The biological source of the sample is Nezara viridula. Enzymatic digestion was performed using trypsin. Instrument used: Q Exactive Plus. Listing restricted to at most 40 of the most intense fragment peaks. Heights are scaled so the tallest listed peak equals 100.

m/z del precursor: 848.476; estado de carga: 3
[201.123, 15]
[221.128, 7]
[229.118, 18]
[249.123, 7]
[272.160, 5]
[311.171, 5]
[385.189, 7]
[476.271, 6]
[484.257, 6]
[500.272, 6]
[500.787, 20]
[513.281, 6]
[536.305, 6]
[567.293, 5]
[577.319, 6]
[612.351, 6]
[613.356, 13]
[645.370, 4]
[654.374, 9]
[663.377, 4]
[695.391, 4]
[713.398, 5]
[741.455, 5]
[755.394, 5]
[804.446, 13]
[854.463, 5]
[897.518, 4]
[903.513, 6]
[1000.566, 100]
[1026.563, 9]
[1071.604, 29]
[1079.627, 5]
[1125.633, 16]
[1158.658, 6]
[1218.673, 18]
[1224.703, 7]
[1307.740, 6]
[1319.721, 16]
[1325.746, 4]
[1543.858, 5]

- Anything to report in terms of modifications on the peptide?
  No modifications to list.

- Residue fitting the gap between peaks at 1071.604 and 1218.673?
  Difference 147.069, in line with phenylalanine (F) (residue mass 147.068).

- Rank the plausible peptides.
  VETGLLKPGMVVTFAPVNLTTEVK [confident, 99%]

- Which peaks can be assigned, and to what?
  476.271 -> y4+, 577.319 -> y5+, 804.446 -> y7+, 903.513 -> y8+, 1000.566 -> y9+, 500.787 -> y9++, 1071.604 -> y10+, 536.305 -> y10++, 1218.673 -> y11+, 1319.721 -> y12+, 229.118 -> b2+, 500.272 -> b5+, 613.356 -> b6+, 741.455 -> b7+, 1026.563 -> b10+, 1125.633 -> b11+, 1224.703 -> b12+, 1325.746 -> b13+, 663.377 -> b13++, 1543.858 -> b15+, 1307.740 -> b13-H2O+, 654.374 -> b13-H2O++, 201.123 -> a2+, 221.128 -> internal TF-CO, 249.123 -> internal TF, 272.160 -> internal TGL, 311.171 -> internal PVN, 385.189 -> internal PGMV, 484.257 -> internal PGMVV

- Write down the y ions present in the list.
  y4, y5, y7, y8, y9, y10, y11 and y12.

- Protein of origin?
  Elongation factor 1-alpha (NEZAVI_LOCUS14427, A0A9P0HRN9), residues 267 to 290.